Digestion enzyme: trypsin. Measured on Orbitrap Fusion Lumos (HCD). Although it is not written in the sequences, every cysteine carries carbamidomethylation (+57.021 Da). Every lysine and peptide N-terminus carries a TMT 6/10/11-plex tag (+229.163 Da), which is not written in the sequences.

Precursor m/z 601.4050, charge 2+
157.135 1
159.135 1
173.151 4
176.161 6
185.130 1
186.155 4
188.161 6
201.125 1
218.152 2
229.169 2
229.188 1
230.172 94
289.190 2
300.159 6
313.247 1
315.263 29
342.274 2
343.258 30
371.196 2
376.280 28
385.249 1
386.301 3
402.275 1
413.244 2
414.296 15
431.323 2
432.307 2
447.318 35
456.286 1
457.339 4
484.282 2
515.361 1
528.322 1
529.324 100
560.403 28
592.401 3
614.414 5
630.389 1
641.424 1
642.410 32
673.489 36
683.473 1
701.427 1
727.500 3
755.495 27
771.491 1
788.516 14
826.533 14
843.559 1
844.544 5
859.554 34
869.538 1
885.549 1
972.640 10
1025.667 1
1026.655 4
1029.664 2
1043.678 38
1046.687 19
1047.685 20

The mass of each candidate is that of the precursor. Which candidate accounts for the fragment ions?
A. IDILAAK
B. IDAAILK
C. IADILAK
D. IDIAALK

Candidate C: IADILAK. How many b and y ions match? 6 for A, 6 for B, 12 for C and 6 for D.

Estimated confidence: very strong, 99%
Marked peaks:
529.32: b3
230.17: cleaved tag
673.49: y4
447.32: y2
859.55: y6
642.41: b4
343.26: b1
315.26: a1
560.40: y3
376.28: y1
755.50: b5
414.30: b2
788.52: y5
826.53: b6
300.16: internal ADI
614.41: a4
727.50: a5
386.30: a2
592.40: parent-18(2+)
413.24: internal ADIL
157.14: internal LA-28
185.13: internal LA
771.49: y5-17